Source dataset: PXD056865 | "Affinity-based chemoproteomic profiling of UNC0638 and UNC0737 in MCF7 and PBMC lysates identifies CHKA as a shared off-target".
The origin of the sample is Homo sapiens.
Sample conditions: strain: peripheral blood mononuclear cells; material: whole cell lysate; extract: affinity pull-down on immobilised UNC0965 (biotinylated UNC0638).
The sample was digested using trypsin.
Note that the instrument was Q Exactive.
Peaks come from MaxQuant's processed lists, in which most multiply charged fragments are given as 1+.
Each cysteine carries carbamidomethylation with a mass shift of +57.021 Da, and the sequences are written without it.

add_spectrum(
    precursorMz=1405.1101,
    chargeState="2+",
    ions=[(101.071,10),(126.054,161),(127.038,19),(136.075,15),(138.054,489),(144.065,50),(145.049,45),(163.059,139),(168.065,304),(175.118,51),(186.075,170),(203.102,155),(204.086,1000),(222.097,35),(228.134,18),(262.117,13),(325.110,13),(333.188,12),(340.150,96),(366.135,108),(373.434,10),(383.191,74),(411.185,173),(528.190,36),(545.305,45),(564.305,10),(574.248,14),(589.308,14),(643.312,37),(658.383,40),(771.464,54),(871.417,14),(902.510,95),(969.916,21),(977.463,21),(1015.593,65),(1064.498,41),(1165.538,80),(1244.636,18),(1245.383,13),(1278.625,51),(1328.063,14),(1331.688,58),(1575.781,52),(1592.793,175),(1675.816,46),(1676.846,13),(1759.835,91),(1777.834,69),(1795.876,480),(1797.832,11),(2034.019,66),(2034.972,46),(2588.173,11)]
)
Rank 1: NFSNDIMLLQLER plus an N-glycan near 1216 Da; its composition is open (0.90)
Measured neutral mass: 2808.206 Da
Identified fragments:
  204.086 HexNAc oxonium
  138.054 HexNAc fragment oxonium
  1795.876 Y1
  168.065 HexNAc-2H2O oxonium
  1592.793 Y0
  186.075 HexNAc-H2O oxonium
  366.135 HexHexNAc oxonium
  902.510 y(7)
  1015.593 y(8)
  1331.688 y(11)
  771.464 y(6)
  175.118 y(1)
  144.065 HexNAc fragment oxonium
  545.305 y(4)
  658.383 y(5)
  528.190 Hex2HexNAc oxonium
  262.117 b(2)
  101.071 imm(Q)